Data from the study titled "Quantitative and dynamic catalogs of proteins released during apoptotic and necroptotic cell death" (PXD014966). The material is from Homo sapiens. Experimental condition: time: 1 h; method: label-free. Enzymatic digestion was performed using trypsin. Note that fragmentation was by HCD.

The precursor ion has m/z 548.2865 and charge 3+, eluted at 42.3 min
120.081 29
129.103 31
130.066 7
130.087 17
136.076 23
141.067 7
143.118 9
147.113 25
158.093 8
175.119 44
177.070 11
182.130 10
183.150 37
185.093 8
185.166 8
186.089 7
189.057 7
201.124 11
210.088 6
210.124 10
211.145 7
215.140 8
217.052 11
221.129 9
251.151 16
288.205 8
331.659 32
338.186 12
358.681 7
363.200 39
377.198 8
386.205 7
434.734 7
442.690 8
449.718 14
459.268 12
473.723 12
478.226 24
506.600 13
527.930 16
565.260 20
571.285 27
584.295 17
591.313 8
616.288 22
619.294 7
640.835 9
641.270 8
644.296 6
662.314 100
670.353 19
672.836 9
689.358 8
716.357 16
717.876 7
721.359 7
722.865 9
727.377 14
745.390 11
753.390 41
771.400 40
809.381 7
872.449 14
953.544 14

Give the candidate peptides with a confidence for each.
1. GRIEDVTPIPSDSTR (confident, 99%)

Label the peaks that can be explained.
175.119 = y1+, 363.200 = y3+, 478.226 = y4+, 565.260 = y5+, 662.314 = y6+, 331.659 = y6++, 872.449 = y8+, 571.285 = b5+, 670.353 = b6+, 771.400 = b7+, 386.205 = b7++, 434.734 = b8++, 640.835 = b12++, 158.093 = y1-NH3+, 644.296 = y6-H2O+, 753.390 = b7-H2O+, 377.198 = b7-H2O++, 183.150 = int. PI-CO, 185.093 = int. PS, 201.124 = int. VT, 211.145 = int. PI